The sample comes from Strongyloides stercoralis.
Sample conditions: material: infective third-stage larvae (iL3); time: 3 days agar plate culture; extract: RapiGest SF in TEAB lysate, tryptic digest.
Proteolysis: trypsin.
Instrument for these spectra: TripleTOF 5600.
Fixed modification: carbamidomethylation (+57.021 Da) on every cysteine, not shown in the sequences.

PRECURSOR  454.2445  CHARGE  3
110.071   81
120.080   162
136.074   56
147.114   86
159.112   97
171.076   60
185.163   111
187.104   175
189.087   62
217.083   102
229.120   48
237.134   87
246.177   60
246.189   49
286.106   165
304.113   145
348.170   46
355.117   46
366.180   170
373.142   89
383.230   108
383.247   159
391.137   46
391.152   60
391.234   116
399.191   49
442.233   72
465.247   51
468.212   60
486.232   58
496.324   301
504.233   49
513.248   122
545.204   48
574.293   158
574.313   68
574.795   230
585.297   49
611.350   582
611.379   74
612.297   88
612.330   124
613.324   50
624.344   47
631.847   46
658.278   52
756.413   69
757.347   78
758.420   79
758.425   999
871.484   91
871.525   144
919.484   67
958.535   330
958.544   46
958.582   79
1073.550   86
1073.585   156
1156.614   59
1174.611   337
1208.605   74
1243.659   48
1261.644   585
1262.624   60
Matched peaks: 110.071: H immonium, 120.080: F immonium, 147.114: y_1, 159.112: a_2, 187.104: b_2, 246.177: y_2, 286.106: internal STD-H2O, 304.113: internal STD, 366.180: internal DIH, 465.247: internal DIHV, 496.324: y_4, 513.248: internal FDIH, 611.350: y_5, 758.420: y_6, 958.535: y_8, 1073.550: y_9, 1156.614: y_10-H2O, 1174.611: y_10, 1261.644: y_11
Top hit: VSTDSLFDIHVK, probability 99%
Modifications: none
Calculated mass: 1359.7034 Da
Intensity explained: 45%
Measured neutral mass: 1359.712 Da
Residues the ladder does not order: S5-L6, I9-H10